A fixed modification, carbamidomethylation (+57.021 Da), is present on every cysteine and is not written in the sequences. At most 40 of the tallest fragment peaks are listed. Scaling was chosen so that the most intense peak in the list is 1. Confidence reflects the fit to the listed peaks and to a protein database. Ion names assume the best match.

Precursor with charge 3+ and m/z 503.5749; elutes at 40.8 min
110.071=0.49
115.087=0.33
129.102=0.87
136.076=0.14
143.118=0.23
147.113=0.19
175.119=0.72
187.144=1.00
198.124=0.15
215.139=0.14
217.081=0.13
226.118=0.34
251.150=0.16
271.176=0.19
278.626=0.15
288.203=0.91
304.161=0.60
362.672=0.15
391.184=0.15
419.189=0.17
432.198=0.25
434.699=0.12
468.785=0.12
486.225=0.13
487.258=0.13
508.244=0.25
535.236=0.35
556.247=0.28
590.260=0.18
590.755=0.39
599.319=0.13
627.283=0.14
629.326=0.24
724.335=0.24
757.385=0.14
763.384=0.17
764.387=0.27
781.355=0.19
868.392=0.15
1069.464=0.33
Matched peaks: a2 187.144, y1 175.119, y2 304.161, immonium H 110.071, y12-NH3++ 590.755, y11++ 535.236, internal PQ 226.118, y11 1069.464, y4 556.247, y13+++ 432.198, y6 724.335, y7 781.355, y12-H2O++ 590.260, y3 419.189, y8 868.392, y6++ 362.672, y7++ 391.184, internal PQ-CO 198.124, y4++ 278.626, b2 215.139, y5 627.283, y8++ 434.699
Sequence: TLPQGGSSGPAHDER, 99%
Formula: C61H97N21O24 | Precursor error: +0.9 ppm | Matched intensity: 59% | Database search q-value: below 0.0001 | Source protein: F-box only protein 38 (Fbxo38, Q8BMI0) | Protein positions: 825-839 | Neutral mass: 1507.703 Da | Order not shown by the fragments: T1-L2, P3-Q4, G5-S7

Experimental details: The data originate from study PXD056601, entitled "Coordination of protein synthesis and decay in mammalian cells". In terms of species, the sample is from Mus musculus. Proteolysis: trypsin. Fragment spectra were generated by HCD and measured on Orbitrap Exploris 480.